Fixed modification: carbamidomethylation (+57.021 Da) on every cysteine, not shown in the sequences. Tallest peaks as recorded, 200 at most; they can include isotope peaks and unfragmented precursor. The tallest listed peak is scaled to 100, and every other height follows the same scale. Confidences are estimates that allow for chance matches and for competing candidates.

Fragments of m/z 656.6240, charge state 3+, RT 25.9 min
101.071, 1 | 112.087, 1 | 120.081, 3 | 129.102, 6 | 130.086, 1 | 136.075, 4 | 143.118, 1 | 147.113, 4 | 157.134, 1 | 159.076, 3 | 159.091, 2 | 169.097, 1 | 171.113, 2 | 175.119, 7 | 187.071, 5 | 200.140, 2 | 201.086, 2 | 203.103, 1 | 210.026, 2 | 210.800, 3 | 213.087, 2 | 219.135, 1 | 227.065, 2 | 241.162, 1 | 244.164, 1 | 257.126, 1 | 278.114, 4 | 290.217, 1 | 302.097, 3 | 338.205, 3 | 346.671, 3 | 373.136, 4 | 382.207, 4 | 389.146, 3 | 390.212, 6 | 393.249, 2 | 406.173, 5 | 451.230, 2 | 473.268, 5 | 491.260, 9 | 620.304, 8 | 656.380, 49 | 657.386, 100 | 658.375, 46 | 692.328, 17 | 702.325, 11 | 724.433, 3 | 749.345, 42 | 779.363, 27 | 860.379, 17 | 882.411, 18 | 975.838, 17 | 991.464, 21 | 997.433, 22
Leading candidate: YNQLEAGEDAQEETGWK, highly likely
Modified residues: none; Chemical formula: C84H122N22O33; Error: -2.2 ppm; Matched intensity: 23%; Bond coverage: 7 of 16; Protein match: Transmembrane 9 superfamily member (CHLRE_10g439850v5, A8IIL1); Position in protein: 309-325; Taxon: Chlamydomonas reinhardtii; Precursor neutral mass: 1966.850 Da; Order not fixed by the main ion series: Y1-N2, L4-Q11, G15-W16
Interpreted peaks: 147.113 [y1]; 390.212 [y3]; 491.260 [y4]; 620.304 [y5]; 749.345 [y6]; 278.114 [b2]; 406.173 [b3]; 129.102 [y1-H2O]; 130.086 [y1-NH3]; 860.379 [y7-NH3]; 389.146 [b3-NH3]; 302.097 [int(GED)]; 373.136 [int(AGED)]; 101.071 [Q immonium]; 136.075 [Y immonium]; 159.091 [W immonium]

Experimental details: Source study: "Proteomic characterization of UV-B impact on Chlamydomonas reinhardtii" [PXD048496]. Taxonomy: Chlamydomonas reinhardtii. Sample details: material: cells, membrane-enriched pellet; treatment: control (UV-B blocked); time: 16 h; medium: High Salt Medium. Proteins were proteolysed with trypsin. Recorded on Q Exactive HF.